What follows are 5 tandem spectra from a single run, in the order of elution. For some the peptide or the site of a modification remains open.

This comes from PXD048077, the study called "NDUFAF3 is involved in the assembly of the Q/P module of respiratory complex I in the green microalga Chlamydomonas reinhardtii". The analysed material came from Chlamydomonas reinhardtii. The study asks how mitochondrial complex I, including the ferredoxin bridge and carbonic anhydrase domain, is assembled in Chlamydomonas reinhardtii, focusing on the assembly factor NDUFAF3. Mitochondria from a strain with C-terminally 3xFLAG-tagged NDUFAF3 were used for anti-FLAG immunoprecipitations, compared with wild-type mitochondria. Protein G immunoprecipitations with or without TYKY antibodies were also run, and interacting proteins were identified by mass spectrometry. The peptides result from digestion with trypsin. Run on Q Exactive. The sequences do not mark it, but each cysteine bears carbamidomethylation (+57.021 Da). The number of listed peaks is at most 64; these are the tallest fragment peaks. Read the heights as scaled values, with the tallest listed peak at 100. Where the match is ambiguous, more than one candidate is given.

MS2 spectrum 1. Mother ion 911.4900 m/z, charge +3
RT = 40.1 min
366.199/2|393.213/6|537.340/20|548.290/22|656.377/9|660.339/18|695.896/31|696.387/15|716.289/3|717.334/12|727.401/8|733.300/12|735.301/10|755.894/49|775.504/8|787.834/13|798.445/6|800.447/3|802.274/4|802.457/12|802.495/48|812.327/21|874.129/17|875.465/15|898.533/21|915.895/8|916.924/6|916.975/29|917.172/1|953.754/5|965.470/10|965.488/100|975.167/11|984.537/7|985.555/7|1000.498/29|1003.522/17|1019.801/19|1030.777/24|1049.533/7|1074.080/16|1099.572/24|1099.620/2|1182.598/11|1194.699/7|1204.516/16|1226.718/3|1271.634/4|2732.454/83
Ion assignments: 656.377 (y8+); 727.401 (y9+); 798.445 (y10+); 984.537 (y12+); 916.975 (y22++); 965.488 (y23++); 1049.533 (y25++); 537.340 (b5+); 802.495 (b8+); 695.896 (b14++); 1074.080 (b24++)
Plausible peptides:
1. IVRPAPPAPPPEPAAGN[+0.9840]GGSVAAAAAAAGPK as its M+1 isotope | strong

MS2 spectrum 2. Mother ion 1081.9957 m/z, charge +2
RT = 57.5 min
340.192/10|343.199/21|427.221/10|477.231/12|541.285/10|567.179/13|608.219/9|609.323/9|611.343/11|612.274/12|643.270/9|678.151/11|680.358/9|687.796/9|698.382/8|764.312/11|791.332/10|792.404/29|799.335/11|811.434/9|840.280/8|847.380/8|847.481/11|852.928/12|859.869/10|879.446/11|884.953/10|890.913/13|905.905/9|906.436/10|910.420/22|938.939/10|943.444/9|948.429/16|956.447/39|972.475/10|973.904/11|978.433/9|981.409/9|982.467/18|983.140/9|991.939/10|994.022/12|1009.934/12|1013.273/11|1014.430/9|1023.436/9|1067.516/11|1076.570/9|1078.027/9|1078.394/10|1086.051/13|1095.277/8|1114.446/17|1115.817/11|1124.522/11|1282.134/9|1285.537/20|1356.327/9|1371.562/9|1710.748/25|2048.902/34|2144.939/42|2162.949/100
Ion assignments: 792.404 (y7+); 879.446 (y8+); 938.939 (y17++); 2048.902 (y19+); 1114.446 (b10+); 1371.562 (b13+); 799.335 (b15++); 1710.748 (b16+); 847.380 (b16-NH3++); 982.467 (b19-H2O++)
Plausible peptides:
1. NDGNPATHCFVASPELVTAY | moderate

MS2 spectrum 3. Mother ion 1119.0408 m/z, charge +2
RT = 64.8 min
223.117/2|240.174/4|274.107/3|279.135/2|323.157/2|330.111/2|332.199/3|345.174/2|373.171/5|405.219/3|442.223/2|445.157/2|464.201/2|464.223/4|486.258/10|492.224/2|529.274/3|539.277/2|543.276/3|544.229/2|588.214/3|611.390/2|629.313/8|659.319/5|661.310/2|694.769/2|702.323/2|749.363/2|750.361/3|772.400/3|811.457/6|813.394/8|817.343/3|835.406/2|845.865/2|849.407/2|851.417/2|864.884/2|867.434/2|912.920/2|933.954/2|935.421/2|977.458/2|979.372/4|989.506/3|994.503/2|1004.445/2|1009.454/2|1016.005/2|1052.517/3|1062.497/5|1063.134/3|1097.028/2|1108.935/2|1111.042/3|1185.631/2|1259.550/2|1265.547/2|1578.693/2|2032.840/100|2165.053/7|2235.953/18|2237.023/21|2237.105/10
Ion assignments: 464.223 (y4+); 274.107 (b3+); 373.171 (b4+); 486.258 (b5+); 543.276 (b6+)
Plausible peptides:
1. SDAVIGIDLGTTNSCVAVMEGK | weak

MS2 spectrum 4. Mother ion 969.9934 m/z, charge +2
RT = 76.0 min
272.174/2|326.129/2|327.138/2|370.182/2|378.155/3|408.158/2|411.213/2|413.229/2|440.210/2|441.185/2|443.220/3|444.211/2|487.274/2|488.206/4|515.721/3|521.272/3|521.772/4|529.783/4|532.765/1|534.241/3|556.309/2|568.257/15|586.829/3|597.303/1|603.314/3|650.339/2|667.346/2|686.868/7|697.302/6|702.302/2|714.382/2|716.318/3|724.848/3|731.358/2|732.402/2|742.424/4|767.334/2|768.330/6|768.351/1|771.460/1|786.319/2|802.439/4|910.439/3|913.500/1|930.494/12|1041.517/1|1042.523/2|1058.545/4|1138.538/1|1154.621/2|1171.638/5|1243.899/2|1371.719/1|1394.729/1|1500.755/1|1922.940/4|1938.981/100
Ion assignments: 603.314 (y5+); 802.439 (y7+); 930.494 (y8+); 1058.545 (y9+); 529.783 (y9++); 1171.638 (y10+); 1371.719 (y12+); 1500.755 (y13+); 326.129 (b3+); 568.257 (b5+); 697.302 (b6+); 768.351 (b7+); 714.382 (y6-NH3+); 1041.517 (y9-NH3+); 521.272 (y9-NH3++); 1154.621 (y10-NH3+); 724.848 (b13-NH3++); 1938.981 (precursor+); 1042.523 (y9-NH3+ isotope)
Plausible peptides:
1. LN[-17.0265]DLEEALQQAKEDLAR | moderate

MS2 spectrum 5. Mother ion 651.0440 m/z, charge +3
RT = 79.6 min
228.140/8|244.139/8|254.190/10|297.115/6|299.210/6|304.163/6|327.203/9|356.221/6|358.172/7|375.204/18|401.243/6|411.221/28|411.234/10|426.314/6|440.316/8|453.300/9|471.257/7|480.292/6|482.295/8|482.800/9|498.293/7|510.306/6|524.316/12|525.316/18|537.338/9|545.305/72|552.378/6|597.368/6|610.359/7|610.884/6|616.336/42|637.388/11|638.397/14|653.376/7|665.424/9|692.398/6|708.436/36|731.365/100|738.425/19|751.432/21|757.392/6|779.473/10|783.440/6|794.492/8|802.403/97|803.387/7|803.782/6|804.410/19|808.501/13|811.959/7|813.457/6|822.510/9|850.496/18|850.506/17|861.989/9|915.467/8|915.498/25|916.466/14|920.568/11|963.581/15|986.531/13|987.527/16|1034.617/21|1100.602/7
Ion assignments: 304.163 (y2+); 375.204 (y3+); 545.305 (y5+); 616.336 (y6+); 731.365 (y7+); 802.403 (y8+); 915.498 (y9+); 986.531 (y10+); 811.959 (y16++); 327.203 (b4+); 537.338 (b6+); 850.506 (b9+); 963.581 (b10+); 1034.617 (b11+); 358.172 (y3-NH3+); 471.257 (y4-NH3+); 299.210 (a4+); 822.510 (a9+); 356.221 (internal ELL); 411.221 (internal PLAE); 637.388 (internal PLAELL); 638.397 (internal PLAELL isotope); 987.527 (y10+ isotope)
Plausible peptides:
1. VGAVPLAELLALADAGLAER as its M+2 isotope | very strong